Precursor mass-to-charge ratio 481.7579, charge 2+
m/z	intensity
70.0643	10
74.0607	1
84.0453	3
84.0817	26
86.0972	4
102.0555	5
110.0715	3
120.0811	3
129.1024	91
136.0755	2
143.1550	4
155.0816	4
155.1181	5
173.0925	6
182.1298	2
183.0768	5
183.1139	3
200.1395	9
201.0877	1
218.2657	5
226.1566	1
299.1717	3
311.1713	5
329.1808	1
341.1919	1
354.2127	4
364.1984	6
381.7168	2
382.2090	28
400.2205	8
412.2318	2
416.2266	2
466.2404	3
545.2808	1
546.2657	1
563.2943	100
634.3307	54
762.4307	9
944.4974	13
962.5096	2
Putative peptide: KAEAPHAPAA, probability 0.98
Elemental formula: C42H67N13O13; Calculated monoisotopic mass: 961.4981 Da; Mass error: +3.2 ppm; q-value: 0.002; Taxon: Homo sapiens
Fragment annotation: y(5) at 466.24 | y(6) at 563.29 | b(2) at 200.14 | b(3) at 329.18 | b(4) at 400.22 | b(6) at 634.33 | b(2)-H2O at 182.13 | b(2)-NH3 at 183.11 | b(3)-H2O at 311.17 | b(4)-H2O at 382.21 | p at 962.51 | int AE-CO at 173.09 | int AE-H2O at 183.08 | int AE at 201.09 | imm P at 70.06 | imm E-H2O at 84.05 | imm K-NH3 at 84.08 | imm E at 102.06 | imm H at 110.07

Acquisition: The analysed material came from Homo sapiens. Recorded for this sample: extract: MHC class I immunoprecipitated peptides. Take into account that no protease digestion was applied to these peptides. Mass spectrometer used: orbitrap.